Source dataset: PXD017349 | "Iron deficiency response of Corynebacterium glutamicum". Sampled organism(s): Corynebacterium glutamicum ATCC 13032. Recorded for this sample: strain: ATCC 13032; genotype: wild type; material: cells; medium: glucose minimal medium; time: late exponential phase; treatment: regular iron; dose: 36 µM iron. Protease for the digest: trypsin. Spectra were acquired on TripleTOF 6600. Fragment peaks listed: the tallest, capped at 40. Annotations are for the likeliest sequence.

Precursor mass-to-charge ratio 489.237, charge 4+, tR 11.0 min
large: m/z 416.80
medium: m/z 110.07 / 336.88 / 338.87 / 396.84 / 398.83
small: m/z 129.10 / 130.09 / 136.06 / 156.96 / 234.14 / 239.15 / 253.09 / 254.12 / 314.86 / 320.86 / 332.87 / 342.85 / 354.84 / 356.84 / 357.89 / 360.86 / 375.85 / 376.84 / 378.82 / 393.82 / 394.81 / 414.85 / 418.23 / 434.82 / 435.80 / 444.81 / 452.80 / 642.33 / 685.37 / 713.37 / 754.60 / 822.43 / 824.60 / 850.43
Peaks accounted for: 234.14 (y2 +SK), 418.23 (y4 +PS), 642.33 (b6), 713.37 (b7 +A), 850.43 (b8 +H), 129.10 (y1-H2O), 239.15 (b2-NH3), 822.43 (a8), 110.07 (H immonium)
ID: VRNASNAHHDTVSM(+15.99)PSSK
Probability correct: 0.90
Chemical formula: C78H128N28O29S; Calculated mass: 1952.9123 Da; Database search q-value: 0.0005; Source protein: Small ribosomal subunit protein uS8 (rpsH, Q8NSX8); Position in protein: 14-31; Organism: Corynebacterium glutamicum; Order taken from the database: V1-N6, H9-M14, P15-S16, S17-K18